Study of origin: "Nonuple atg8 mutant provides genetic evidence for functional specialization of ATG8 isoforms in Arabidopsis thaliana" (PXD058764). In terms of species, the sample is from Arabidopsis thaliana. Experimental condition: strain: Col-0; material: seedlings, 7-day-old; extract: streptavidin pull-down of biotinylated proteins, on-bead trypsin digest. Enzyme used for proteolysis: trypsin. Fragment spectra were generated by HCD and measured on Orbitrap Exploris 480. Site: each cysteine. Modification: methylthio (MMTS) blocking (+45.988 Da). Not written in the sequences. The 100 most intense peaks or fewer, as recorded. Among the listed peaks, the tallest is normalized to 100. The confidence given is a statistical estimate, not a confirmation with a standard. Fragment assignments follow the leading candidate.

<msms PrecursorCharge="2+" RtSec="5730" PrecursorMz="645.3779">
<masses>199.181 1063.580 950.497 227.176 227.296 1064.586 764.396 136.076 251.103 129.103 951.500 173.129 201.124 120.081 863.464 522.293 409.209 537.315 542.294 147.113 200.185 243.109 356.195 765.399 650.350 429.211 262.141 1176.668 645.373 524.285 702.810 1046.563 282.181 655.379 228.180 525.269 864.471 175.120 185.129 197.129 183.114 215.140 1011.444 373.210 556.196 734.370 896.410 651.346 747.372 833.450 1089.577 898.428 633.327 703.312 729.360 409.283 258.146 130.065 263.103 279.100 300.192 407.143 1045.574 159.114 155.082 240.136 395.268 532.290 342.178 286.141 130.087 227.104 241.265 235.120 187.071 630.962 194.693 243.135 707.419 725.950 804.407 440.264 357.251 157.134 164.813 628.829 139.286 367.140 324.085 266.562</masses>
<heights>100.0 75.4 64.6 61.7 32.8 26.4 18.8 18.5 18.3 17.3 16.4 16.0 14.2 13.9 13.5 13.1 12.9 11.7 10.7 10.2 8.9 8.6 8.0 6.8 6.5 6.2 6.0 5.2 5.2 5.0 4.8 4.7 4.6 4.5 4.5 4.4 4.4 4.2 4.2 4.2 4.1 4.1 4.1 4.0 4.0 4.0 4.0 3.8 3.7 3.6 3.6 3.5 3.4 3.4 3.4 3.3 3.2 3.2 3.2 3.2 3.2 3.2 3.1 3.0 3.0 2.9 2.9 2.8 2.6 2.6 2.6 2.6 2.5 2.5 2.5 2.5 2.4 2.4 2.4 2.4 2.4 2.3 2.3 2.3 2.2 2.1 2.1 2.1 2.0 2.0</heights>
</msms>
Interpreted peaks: 147.113 (y1 +K); 262.141 (y2 +D); 409.209 (y3 +F); 522.293 (y4 +L); 650.350 (y5 +Q); 764.396 (y6 +N); 863.464 (y7 +V); 950.497 (y8 +S); 1063.580 (y9 +I); 532.290 (y9²⁺); 1176.668 (y10 +I); 227.176 (b2 +II); 129.103 (y1-H2O); 130.087 (y1-NH3); 633.327 (y5-NH3); 747.372 (y6-NH3); 1045.574 (y9-H2O); 1046.563 (y9-NH3); 409.283 (b4-H2O); 199.181 (a2); 173.129 (internal IS-CO); 183.114 (internal IS-H2O); 201.124 (internal IS); 243.109 (internal NQ); 263.103 (internal FD); 282.181 (internal ISV-H2O); 300.192 (internal ISV); 342.178 (internal VNQ); 356.195 (internal NQL); 429.211 (internal SVNQ); 120.081 (F immonium); 200.185 (a2 M+1); 228.180 (b2 M+1); 765.399 (y6 M+1); 864.471 (y7 M+1); 951.500 (y8 M+1); 1064.586 (y9 M+1)
Best candidate: IIISVNQLFDK, probability 0.99
Theoretical neutral mass: 1288.7391 Da
Precursor error: +1.7 ppm
Intensity explained: 70%
Order not shown by the fragments: none